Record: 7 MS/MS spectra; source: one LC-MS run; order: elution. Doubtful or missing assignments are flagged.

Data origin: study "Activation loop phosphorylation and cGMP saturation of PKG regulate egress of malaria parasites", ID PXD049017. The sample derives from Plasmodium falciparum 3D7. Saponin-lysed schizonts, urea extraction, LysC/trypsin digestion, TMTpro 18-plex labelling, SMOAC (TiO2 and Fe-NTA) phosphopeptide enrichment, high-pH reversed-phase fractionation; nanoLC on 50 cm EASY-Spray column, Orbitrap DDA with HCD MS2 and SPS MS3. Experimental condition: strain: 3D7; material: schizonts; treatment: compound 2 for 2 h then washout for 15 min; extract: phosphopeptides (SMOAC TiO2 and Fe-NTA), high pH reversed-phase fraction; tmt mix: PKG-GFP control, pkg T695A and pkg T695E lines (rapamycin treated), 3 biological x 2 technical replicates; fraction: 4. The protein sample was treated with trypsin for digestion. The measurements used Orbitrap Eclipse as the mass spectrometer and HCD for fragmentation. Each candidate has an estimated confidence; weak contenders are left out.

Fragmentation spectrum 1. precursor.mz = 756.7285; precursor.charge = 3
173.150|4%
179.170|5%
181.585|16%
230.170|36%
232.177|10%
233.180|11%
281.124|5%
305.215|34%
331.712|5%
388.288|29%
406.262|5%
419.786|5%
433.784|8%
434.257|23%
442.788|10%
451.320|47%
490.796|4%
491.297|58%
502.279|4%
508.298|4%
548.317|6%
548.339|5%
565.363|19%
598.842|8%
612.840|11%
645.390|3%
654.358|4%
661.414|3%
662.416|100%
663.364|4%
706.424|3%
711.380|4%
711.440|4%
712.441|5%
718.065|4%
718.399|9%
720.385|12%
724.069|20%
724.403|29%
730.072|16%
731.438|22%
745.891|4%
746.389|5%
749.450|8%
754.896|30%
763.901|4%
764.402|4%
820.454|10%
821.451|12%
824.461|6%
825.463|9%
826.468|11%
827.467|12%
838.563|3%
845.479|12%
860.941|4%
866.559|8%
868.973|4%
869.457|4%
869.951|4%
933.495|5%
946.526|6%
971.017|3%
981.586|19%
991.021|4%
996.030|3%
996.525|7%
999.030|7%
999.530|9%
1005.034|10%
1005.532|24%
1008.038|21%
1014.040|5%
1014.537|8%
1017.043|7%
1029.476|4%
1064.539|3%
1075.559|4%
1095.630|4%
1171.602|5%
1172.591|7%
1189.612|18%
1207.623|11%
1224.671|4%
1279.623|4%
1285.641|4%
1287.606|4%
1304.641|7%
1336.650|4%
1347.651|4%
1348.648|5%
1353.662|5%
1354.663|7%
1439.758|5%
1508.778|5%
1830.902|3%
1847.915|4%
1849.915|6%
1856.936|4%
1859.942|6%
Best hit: (+304.21)-EK(+304.21)N(+0.98)NET(+79.97)NSPNK(+304.21)
Estimated confidence: 90%
Organism: Plasmodium falciparum | Measured neutral mass: 2267.164 Da | Order not fixed by the main ion series: T6-N7
Matched peaks: 451.320: y1, 565.363: y2, 662.416: y3, 331.712: y3 2+, 749.450: y4, 434.257: b1, 866.559: b2, 433.784: b2 2+, 981.586: b3, 491.297: b3 2+, 1095.630: b4, 548.317: b4 2+, 1224.671: b5, 612.840: b5 2+, 548.339: y2-NH3, 645.390: y3-NH3, 731.438: y4-H2O, 845.479: y5-H2O, 946.526: y6-H3PO4, 1189.612: y8-H3PO4, 1304.641: y9-H3PO4, 868.973: y10-H3PO4 2+, 654.358: b6-H3PO4 2+, 711.380: b7-H3PO4 2+, 1508.778: b8-H3PO4, 754.896: b8-H3PO4 2+, 406.262: a1, 838.563: a2, 724.069: p-H3PO4 3+, 305.215: whole tag, 724.403: p-H3PO4 3+ iso1

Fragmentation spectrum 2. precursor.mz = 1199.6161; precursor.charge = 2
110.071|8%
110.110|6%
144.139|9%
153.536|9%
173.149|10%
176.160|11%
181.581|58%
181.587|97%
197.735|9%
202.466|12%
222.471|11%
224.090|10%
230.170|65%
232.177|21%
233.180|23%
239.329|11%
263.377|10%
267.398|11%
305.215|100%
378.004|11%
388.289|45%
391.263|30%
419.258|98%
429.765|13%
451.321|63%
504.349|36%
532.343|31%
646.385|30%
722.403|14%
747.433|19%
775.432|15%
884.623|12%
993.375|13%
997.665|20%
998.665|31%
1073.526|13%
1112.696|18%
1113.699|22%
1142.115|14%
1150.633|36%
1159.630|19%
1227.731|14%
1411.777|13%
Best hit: (+304.21)-NLNENNS(+79.97)DDNK(+304.21)K(+304.21) at M+1
Estimated confidence: 98%
Organism: Plasmodium falciparum | Measured neutral mass: 2397.218 Da (M+1 peak) | Order not fixed by the main ion series: N5-S7, N10-K11
Matched peaks: 451.321: y1, 997.665: y3, 1112.696: y4, 1227.731: y5, 419.258: b1, 532.343: b2, 646.385: b3, 775.432: b4, 391.263: a1, 504.349: a2, 747.433: a4, 305.215: whole tag, 998.665: y3 iso1, 1113.699: y4 iso1

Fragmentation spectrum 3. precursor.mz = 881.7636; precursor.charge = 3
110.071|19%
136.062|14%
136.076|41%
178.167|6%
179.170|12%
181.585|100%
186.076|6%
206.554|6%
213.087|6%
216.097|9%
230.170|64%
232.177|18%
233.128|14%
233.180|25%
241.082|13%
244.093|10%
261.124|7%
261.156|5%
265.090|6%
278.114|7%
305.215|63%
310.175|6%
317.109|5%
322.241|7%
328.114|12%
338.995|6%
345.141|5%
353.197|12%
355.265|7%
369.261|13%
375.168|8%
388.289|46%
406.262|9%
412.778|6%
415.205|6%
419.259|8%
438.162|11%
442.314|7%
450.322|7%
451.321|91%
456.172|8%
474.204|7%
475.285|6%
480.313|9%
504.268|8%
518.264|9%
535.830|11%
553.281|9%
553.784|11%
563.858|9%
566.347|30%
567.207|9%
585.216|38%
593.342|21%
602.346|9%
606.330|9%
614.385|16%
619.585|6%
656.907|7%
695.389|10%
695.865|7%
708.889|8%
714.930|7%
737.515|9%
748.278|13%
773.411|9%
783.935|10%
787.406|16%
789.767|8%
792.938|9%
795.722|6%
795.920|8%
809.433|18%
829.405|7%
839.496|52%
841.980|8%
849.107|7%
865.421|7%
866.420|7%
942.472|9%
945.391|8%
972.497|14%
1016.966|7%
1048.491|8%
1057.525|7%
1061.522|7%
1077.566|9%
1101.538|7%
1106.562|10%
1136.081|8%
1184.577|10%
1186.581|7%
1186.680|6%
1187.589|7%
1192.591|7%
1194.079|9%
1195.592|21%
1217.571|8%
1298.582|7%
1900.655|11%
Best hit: (+304.21)-K(+304.21)SYT(+79.97)DEEEYNEDK(+304.21) at M+1
Estimated confidence: 85%
Alternative assignments: none of these, probability 15%
Organism: Plasmodium falciparum | Measured neutral mass: 2642.269 Da (M+1 peak) | Order not fixed by the main ion series: Y3-E7
Matched peaks: 451.321: y1, 566.347: y2, 695.389: y3, 809.433: y4, 972.497: y5, 1101.538: y6, 737.515: b1, 369.261: b1 2+, 412.778: b2 2+, 535.830: b4-H3PO4 2+, 593.342: b5-H3PO4 2+, 136.076: immonium Y, 305.215: whole tag

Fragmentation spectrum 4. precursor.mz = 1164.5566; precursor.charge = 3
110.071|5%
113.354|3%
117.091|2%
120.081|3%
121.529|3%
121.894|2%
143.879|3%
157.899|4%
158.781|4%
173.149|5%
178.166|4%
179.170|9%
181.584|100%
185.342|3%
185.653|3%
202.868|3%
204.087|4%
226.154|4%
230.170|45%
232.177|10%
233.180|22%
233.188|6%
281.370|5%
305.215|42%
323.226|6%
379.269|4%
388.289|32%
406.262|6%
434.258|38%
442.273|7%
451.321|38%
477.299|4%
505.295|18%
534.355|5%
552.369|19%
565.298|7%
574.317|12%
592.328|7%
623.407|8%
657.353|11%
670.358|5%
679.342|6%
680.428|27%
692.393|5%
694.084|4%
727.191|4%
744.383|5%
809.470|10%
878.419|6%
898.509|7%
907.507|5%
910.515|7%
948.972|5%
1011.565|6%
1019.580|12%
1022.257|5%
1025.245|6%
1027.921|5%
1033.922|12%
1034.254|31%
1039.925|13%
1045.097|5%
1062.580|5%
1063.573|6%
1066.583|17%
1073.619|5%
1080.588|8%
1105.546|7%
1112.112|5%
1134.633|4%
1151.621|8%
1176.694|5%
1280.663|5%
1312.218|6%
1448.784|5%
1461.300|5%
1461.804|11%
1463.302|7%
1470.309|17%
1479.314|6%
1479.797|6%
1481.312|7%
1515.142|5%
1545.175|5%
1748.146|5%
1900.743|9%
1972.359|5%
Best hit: (+304.21)-EAST(+79.97)S(+79.97)K(+304.21)GAT(+79.97)K(+304.21)EAS(+79.97)TTEGATK(+304.21)
Estimated confidence: 50%
Alternative assignments: (+304.21)-EAS(+79.97)T(+79.97)S(+79.97)K(+304.21)GATK(+304.21)EAS(+79.97)TTEGATK(+304.21), probability 35%; (+304.21)-EAS(+79.97)TS(+79.97)K(+304.21)GAT(+79.97)K(+304.21)EAS(+79.97)TTEGATK(+304.21), probability 5%
Organism: Plasmodium falciparum | Measured neutral mass: 3490.648 Da
Matched peaks for the first candidate: 451.321: y1, 552.369: y2, 623.407: y3, 680.428: y4, 809.470: y5, 910.515: y6, 1011.565: y7, 434.258: b1, 505.295: b2, 592.328: b3, 534.355: y2-H2O, 1080.588: y8-H3PO4, 1151.621: y9-H3PO4, 1280.663: y10-H3PO4, 574.317: b3-H2O, 406.262: a1, 477.299: a2, 305.215: whole tag

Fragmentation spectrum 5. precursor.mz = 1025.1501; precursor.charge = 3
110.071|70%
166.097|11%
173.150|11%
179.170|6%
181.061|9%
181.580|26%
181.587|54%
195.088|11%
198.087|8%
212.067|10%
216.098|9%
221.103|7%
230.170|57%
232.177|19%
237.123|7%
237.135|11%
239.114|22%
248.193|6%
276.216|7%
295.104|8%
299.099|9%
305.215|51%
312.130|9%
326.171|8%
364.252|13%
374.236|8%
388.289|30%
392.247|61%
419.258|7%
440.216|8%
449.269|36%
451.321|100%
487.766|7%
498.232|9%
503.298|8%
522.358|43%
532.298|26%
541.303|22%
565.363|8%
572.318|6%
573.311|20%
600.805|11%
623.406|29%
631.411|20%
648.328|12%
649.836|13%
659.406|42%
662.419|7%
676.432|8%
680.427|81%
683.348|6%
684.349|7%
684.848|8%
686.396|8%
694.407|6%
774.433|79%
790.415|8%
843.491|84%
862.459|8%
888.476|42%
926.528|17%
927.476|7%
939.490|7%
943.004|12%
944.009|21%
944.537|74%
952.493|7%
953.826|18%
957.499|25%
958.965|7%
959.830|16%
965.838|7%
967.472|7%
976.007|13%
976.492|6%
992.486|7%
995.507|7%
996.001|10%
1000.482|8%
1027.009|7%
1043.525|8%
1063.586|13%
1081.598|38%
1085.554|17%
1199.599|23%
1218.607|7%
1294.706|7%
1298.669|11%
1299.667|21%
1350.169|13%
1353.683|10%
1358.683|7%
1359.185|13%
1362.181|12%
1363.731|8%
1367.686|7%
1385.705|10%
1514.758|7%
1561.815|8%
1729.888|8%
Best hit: (+304.21)-SGPLDNS(+79.97)QNVSQS(+79.97)NVHTYGTAK(+304.21) at M+1
Estimated confidence: 90%
Alternative assignments: (+304.21)-SGPLDNS(+79.97)QNVS(+79.97)QSNVHTYGTAK(+304.21) at M+1, probability 10%
Organism: Plasmodium falciparum | Measured neutral mass: 3072.428 Da (M+1 peak) | Order not fixed by the main ion series: P3-L4, S7-S13, N14-V15
Matched peaks for the first candidate: 451.321: y1, 522.358: y2, 623.406: y3, 680.427: y4, 843.491: y5, 944.537: y6, 1081.598: y7, 541.303: y7 2+, 1294.706: y9, 392.247: b1, 449.269: b2, 659.406: b4, 774.433: b5, 888.476: b6, 662.419: y4-H2O, 926.528: y6-H2O, 1063.586: y7-H2O, 532.298: y7-H2O 2+, 1363.731: y10-H3PO4, 1000.482: y15-H2O 2+, 957.499: b7-H3PO4, 1085.554: b8-H3PO4, 1199.599: b9-H3PO4, 1298.669: b10-H3PO4, 1385.705: b11-H3PO4, 364.252: a1, 631.411: a4, 198.087: internal SQ-H2O, 216.098: internal SQ, 221.103: internal HT-H2O, 237.135: internal VH, 239.114: internal HT, 326.171: internal PLD, 440.216: internal PLDN, 110.071: immonium H, 305.215: whole tag, 1299.667: b10-H3PO4 iso1

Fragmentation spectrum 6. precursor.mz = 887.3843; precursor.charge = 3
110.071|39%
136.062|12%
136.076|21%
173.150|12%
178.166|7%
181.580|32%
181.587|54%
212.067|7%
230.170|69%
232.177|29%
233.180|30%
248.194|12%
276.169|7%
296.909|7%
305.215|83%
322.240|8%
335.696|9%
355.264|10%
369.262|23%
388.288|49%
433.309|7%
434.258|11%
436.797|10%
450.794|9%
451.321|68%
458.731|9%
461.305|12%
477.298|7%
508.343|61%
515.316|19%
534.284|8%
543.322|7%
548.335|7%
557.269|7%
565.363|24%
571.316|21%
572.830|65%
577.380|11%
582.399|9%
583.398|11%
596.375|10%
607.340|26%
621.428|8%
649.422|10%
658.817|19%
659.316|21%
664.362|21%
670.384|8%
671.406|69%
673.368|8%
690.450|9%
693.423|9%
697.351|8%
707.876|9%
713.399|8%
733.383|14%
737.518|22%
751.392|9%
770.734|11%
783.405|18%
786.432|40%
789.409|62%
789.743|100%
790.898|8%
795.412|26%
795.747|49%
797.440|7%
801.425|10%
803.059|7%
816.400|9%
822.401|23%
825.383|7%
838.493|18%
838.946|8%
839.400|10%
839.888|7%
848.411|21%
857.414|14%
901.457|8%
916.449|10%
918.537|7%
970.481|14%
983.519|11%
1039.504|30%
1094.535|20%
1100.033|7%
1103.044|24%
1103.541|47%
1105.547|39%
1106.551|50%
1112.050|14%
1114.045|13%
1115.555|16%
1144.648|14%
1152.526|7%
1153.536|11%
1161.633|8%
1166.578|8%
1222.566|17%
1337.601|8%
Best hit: (+304.21)-K(+304.21)YEDS(+79.97)NS(+79.97)S(+79.97)DDYK(+304.21)G
Estimated confidence: 99%
Organism: Plasmodium falciparum | Measured neutral mass: 2659.131 Da | Order not fixed by the main ion series: S5-S8, K12-G13
Matched peaks: 508.343: y2, 671.406: y3, 786.432: y4, 901.457: y5, 737.518: b1, 369.262: b1 2+, 450.794: b2 2+, 515.316: b3 2+, 1144.648: b4, 572.830: b4 2+, 970.481: y6-H3PO4, 607.340: b5-H3PO4 2+, 664.362: b6-H3PO4 2+, 136.076: immonium Y, 305.215: whole tag

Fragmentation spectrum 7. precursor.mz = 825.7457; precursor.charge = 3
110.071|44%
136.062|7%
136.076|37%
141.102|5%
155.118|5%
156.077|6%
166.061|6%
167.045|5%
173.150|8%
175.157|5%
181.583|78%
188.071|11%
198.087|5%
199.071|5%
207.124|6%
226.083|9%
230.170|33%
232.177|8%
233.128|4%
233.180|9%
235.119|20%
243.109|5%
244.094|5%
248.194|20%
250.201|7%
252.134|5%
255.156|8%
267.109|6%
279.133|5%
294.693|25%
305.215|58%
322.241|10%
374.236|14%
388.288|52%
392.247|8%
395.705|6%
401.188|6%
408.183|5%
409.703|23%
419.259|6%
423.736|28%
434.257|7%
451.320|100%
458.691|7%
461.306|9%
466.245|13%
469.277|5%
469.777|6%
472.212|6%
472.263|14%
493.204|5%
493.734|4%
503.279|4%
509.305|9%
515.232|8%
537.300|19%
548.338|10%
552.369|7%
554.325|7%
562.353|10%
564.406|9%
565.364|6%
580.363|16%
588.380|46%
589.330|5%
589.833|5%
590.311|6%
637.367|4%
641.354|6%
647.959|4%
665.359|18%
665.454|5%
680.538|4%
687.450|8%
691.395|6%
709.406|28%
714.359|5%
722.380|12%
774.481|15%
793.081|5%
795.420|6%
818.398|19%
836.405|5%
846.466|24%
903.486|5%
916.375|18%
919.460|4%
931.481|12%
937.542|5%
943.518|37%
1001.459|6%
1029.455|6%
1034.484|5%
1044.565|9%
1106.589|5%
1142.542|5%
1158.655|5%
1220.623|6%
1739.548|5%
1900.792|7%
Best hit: (+304.21)-S(+79.97)ESNNLLLNYPHEEK(+304.21)
Estimated confidence: 45%
Alternative assignments: (+304.21)-SES(+79.97)NNLLLNYPHEEK(+304.21), probability 40%
Organism: Plasmodium falciparum | Measured neutral mass: 2474.215 Da
Matched peaks for the first candidate: 451.320: y1, 580.363: y2, 709.406: y3, 846.466: y4, 423.736: y4 2+, 943.518: y5, 472.263: y5 2+, 1106.589: y6, 1220.623: y7, 472.212: b1, 916.375: b5, 1029.455: b6, 1142.542: b7, 562.353: y2-H2O, 691.395: y3-H2O, 503.279: b2-H3PO4, 590.311: b3-H3PO4, 818.398: b5-H3PO4, 931.481: b6-H3PO4, 1044.565: b7-H3PO4, 1001.459: a6, 493.204: internal PHEE, 110.071: immonium H, 136.076: immonium Y, 305.215: whole tag